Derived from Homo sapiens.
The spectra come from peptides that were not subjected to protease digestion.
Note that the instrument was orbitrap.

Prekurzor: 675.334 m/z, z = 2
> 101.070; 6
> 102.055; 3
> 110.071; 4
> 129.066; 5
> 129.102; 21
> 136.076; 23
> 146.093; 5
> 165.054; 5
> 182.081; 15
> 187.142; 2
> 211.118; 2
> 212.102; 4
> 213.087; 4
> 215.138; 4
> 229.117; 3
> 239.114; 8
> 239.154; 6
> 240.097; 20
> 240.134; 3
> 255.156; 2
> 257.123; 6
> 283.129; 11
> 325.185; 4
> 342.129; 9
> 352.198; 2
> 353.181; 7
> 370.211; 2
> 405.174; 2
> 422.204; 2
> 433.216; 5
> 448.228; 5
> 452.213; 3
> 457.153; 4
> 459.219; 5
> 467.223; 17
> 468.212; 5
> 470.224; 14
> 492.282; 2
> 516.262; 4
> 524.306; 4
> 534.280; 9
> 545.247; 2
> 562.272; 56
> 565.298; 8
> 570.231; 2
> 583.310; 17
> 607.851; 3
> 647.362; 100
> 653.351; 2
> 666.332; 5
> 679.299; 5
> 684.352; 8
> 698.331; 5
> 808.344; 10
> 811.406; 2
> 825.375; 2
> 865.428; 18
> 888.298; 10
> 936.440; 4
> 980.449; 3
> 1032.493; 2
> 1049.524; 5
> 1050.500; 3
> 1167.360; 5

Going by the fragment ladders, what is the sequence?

The precursor has m/z 675.334 and charge 2+, which gives a neutral mass of 1348.653 Da.

The y series goes from the C-terminus, and its starting value is water plus a proton (19.018):
y1 182.081: +163.063 = Y
y2 283.129: +101.048 = T
y4 524.306: +241.177 = maybe K + L/I; order not shown
y5 653.351: +129.045 = E
y7 865.428: +212.077 = maybe D + P; order not shown
y8 980.449: +115.021 = D
Intact peptide (MH+) less the final y ion: 369.21 = an unassigned stretch

b ladder, starting at 1.007 for a proton, read from the N-terminus:
b2 257.123: +256.116 = possibly Q + Q
b3 370.211: +113.088 = L/I

That gives [256.116]LD[212.077]E[241.177]TY; these steps do not settle the rest. Any L could be I.

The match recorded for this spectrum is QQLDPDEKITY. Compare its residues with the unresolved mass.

The gap of 256.116 is QQ, calculated 256.117.
The gap of 212.077 is PD, calculated 212.080.
The gap of 241.177 is KI, calculated 241.179.
Peptide mass: 1348.651 Da (calculated).

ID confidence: 0.99
Ions assigned:
ion	m/z
imm Y	136.076
b2-NH3	240.097
y7	865.428
internal PDEKI	583.310
b4-H2O	467.223
y1	182.081
internal PDEK	470.224
y2	283.129
b7-H2O	808.344
b9++	534.280
internal PDE	342.129
internal PDEKIT	684.352
b2-H2O	239.114
b3-NH3	353.181
b2	257.123
a1	101.070
b6-H2O	679.299
precursor-H2O++	666.332
y7++	433.216
b9-H2O	1049.524
b4-NH3	468.212
b8-H2O	936.440
y4	524.306
internal DPDE	457.153
b9-NH3	1050.500
imm E	102.055
y8	980.449
y5	653.351
b3-H2O	352.198
b3	370.211